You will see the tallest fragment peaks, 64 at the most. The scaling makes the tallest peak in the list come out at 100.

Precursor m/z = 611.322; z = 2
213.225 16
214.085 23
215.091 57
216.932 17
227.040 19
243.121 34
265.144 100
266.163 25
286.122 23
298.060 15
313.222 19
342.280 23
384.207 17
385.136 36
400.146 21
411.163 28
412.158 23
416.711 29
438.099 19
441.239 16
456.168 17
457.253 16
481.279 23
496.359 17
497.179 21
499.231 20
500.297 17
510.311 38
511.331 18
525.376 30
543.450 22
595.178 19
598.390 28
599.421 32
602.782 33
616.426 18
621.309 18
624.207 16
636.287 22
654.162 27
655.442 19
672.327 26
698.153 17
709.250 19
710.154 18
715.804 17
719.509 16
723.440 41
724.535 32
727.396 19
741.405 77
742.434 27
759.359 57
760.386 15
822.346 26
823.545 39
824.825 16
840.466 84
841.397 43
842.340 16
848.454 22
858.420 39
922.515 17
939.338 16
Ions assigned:
b6	672.327
b7 +S	759.359
b8 +V	858.420
b8-17	841.397
Assignment: EIVNSESVVVF (confidence 0.75) or anything else (confidence 0.25)
Neutral mass: 1220.629 Da

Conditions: In terms of species, the sample is from Arabidopsis thaliana. Enzymatic digestion was performed using trypsin. The fragmentation method was HCD, and the measurements were made on Orbitrap Fusion.